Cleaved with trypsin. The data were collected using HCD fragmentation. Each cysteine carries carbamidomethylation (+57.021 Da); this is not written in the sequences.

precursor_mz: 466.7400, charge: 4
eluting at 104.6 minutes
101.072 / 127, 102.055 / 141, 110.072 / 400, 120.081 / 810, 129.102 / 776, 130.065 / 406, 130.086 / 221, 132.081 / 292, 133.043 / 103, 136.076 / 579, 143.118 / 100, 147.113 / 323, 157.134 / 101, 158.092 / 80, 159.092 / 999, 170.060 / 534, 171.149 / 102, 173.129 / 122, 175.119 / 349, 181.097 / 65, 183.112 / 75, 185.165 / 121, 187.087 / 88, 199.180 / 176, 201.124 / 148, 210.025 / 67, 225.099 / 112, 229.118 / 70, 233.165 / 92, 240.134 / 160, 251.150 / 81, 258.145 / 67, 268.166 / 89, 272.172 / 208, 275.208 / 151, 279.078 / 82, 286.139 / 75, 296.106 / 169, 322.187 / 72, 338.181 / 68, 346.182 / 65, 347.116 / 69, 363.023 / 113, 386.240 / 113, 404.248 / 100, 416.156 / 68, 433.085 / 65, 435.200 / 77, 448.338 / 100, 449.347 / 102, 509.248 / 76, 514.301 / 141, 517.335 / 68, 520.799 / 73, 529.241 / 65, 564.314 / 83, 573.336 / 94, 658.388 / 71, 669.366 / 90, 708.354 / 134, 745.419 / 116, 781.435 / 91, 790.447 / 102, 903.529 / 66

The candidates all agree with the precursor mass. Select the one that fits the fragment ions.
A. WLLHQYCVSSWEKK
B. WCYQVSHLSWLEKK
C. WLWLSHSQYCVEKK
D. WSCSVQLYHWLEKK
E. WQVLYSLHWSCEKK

WCYQVSHLSWLEKK, option B.

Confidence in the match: probable
Fragment annotation: 101.07 is Q immonium, 102.06 is E immonium, 110.07 is H immonium, 129.10 is y1-H2O, 130.09 is y1-NH3, 133.04 is C(cam) immonium, 136.08 is Y immonium, 147.11 is y1, 159.09 is W immonium, 275.21 is y2, 338.18 is SHL internal, 347.12 is b2, 386.24 is y3-H2O, 404.25 is y3, 517.34 is y4, 520.80 is y8^2+, 564.31 is y9^2+, 669.37 is y11-NH3^2+, 790.45 is y6, 903.53 is y7